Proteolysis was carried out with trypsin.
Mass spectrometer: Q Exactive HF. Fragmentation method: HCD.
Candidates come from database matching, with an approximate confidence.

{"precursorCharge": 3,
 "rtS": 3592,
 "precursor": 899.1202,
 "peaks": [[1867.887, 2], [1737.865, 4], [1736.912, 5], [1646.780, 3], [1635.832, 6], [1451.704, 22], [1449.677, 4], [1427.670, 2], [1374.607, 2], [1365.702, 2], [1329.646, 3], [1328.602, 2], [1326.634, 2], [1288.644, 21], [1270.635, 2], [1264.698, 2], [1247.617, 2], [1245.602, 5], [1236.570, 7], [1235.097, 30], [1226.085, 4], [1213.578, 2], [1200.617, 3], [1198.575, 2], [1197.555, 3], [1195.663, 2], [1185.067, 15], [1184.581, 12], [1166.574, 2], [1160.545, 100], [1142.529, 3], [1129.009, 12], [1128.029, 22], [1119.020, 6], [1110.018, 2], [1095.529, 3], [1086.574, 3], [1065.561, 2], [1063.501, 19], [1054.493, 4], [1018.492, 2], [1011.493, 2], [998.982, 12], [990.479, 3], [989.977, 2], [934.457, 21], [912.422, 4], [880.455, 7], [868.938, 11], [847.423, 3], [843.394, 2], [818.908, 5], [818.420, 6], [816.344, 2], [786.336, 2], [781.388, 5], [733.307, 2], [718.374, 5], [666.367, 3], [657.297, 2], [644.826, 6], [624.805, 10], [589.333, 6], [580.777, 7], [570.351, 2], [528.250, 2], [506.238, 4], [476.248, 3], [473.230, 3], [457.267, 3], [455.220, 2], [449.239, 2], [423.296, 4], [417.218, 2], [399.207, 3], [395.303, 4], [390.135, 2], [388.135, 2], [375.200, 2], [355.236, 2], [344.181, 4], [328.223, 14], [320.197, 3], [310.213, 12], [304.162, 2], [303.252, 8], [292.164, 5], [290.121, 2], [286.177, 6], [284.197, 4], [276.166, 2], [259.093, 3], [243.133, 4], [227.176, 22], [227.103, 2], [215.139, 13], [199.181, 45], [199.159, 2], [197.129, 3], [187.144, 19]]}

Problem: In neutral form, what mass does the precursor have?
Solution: From (m/z − 1.00728) × 3 we get 2694.339 Da.

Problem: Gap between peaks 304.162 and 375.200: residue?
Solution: Taking the difference yields 71.038, in agreement with alanine (A), residue mass 71.037.

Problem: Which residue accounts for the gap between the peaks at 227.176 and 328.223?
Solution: Measured gap 101.047 versus residue mass 101.048: a match to threonine (T).

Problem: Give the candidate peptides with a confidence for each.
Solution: LITLEEEMTK[Propionyl]YKPESEELTAER (highly likely)

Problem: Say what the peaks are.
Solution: 187.144 is internal IT-CO | 197.129 is internal IT-H2O | 199.181 is a(2) | 215.139 is internal IT | 227.103 is internal PE | 227.176 is b(2) | 243.133 is internal LE | 259.093 is internal EE | 286.177 is internal TK[Propionyl] | 292.164 is internal YK | 304.162 is y(2) | 310.213 is b(3)-H2O | 328.223 is b(3) | 344.181 is internal TLE | 375.200 is y(3) | 388.135 is internal EEE | 390.135 is internal EEM | 399.207 is internal MTK[Propionyl]-H2O | 417.218 is internal MTK[Propionyl] | 423.296 is b(4)-H2O | 449.239 is internal TK[Propionyl]Y | 457.267 is internal ITLE | 476.248 is y(4) | 570.351 is b(5) | 580.777 is y(10)++ | 589.333 is y(5) | 644.826 is y(11)++ | 718.374 is y(6) | 818.420 is y(13)++ | 847.423 is y(7) | 868.938 is y(14)++ | 934.457 is y(8) | 989.977 is y(16)-H2O++ | 990.479 is y(16)-NH3++ | 998.982 is y(16)++ | 1054.493 is y(17)-H2O++ | 1063.501 is y(9) | 1119.020 is y(18)-H2O++ | 1128.029 is y(18)++ | 1142.529 is y(10)-H2O | 1160.545 is y(10) | 1184.581 is y(19)++ | 1226.085 is y(20)-H2O++ | 1235.097 is y(20)++ | 1270.635 is y(11)-H2O | 1288.644 is y(11) | 1451.704 is y(12) | 1635.832 is y(13)

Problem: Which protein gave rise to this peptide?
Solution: Protein disulfide-isomerase (P4HB, P07237), residues 317 to 338.

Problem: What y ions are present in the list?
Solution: y2, y3, y4, y5, y6, y7, y8, y9, y10, y11, y12, y13, y14, y16, y18, y19 and y20.

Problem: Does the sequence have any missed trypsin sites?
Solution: No missed cleavages.